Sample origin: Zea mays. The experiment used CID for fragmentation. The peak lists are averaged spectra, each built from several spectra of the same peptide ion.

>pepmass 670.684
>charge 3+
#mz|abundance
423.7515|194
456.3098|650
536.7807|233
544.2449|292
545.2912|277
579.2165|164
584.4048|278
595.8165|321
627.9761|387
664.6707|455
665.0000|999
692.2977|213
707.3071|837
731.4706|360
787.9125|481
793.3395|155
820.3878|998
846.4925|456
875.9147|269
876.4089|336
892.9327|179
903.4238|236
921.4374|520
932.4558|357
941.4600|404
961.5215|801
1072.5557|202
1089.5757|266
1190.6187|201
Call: KPGC(+57.02)TYLTQDDFKPVLK
Chance of being right: 99%
Mods: carbamidomethylation on C4
Elemental formula: C91H144N22O27S
Explained intensity: 94%
Backbone bonds with an ion: 13 of 16
Residues whose order the peaks leave open: G3-T5, P14-V15
Fragment matches:
y7++	423.75
y4	456.31
y9-NH3++	536.78
b5	544.24
y9++	545.29
int. PGC(+57.02)TY	579.22
y5	584.40
y10++	595.82
y16+++	627.98
parent-H2O+++	664.67
parent-NH3+++	665.00
int. PGC(+57.02)TYL	692.30
b6	707.31
y6	731.47
b7	820.39
y7	846.49
b15++	875.91
b15++ iso1	876.41
y15++	892.93
b8-H2O	903.42
b8	921.44
b16++	932.46
y16++	941.46
y8	961.52
y9-NH3	1072.56
y9	1089.58
y10	1190.62